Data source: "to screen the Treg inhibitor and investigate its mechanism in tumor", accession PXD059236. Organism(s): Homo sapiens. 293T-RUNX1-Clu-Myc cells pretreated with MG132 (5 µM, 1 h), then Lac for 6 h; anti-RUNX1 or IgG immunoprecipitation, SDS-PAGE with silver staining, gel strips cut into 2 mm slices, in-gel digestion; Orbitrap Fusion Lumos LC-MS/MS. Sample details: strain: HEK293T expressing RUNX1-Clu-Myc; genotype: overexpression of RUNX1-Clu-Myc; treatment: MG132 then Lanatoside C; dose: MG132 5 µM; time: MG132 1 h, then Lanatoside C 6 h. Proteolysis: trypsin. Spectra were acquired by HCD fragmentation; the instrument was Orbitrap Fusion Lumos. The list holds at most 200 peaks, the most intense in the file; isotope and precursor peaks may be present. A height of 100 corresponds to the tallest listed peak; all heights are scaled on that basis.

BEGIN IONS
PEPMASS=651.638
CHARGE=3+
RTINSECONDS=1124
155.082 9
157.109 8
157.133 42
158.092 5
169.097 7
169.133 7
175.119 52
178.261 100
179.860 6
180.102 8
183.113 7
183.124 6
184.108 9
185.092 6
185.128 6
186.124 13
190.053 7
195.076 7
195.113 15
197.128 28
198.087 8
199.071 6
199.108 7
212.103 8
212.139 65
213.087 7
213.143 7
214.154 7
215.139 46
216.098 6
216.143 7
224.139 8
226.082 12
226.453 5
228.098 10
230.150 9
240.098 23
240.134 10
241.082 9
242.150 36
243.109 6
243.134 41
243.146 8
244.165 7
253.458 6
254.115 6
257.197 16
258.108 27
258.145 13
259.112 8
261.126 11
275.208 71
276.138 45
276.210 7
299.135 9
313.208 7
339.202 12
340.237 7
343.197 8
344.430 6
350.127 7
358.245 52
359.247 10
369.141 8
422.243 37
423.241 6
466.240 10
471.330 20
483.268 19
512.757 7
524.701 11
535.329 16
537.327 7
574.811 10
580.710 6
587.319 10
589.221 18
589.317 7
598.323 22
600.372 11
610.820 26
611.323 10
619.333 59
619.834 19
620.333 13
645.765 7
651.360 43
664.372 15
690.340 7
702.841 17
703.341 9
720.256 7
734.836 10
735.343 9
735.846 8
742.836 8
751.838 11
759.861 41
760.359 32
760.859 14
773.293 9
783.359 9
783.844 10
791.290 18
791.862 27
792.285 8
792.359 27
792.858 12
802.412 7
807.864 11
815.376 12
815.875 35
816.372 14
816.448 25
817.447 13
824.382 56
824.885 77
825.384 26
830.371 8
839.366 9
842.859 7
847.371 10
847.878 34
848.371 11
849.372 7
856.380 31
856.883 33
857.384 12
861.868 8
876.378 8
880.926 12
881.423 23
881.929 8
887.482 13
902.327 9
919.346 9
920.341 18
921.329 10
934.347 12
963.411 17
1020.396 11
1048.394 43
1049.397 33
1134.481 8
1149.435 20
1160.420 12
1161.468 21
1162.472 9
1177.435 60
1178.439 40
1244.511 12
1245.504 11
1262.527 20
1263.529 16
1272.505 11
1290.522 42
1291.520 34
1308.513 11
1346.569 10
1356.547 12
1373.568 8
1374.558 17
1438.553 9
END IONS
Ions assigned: 275.208 is y2 | 422.243 is y3 | 535.329 is y4 | 664.372 is y5 | 574.811 is y9 2+ | 734.836 is y11 2+ | 791.862 is y12 2+ | 856.380 is y13 2+ | 242.150 is b3 | 1161.468 is b10 | 257.197 is y2-H2O | 358.245 is y3-CH4SO | 471.330 is y4-CH4SO | 600.372 is y5-CH4SO | 702.841 is y11-CH4SO 2+ | 759.861 is y12-CH4SO 2+ | 783.359 is y12-NH3 2+ | 824.382 is y13-CH4SO 2+ | 847.371 is y13-H2O 2+ | 847.878 is y13-NH3 2+ | 224.139 is b3-H2O | 1272.505 is b11-NH3 | 214.154 is a3 | 276.210 is y2 M+1 | 359.247 is y3-CH4SO M+1 | 703.341 is y11-CH4SO 2+ M+1 | 735.343 is y11 2+ M+1 | 735.846 is y11 2+ M+2 | 760.359 is y12-CH4SO 2+ M+1 | 760.859 is y12-CH4SO 2+ M+2 | 792.359 is y12 2+ M+1 | 792.858 is y12 2+ M+2 | 824.885 is y13-CH4SO 2+ M+1 | 825.384 is y13-CH4SO 2+ M+2 | 856.883 is y13 2+ M+1 | 857.384 is y13 2+ M+2 | 1162.472 is b10 M+1
Best candidate: GAIENC(+57.02)C(+57.02)RAEQEIM(+15.99)KK - very strong, 99%
Mods: carbamidomethylation on C6, carbamidomethylation on C7 and oxidation on M14
Chemical formula: C77H133N25O28S3
Cleavages seen: 9 of 15
Protein match: Insulin-like growth factor 2 mRNA-binding protein 1 (IGF2BP1, Q9NZI8)
Location: 331-346
Species: Homo sapiens
Order not fixed by the main ion series: G1-I3, R8-E10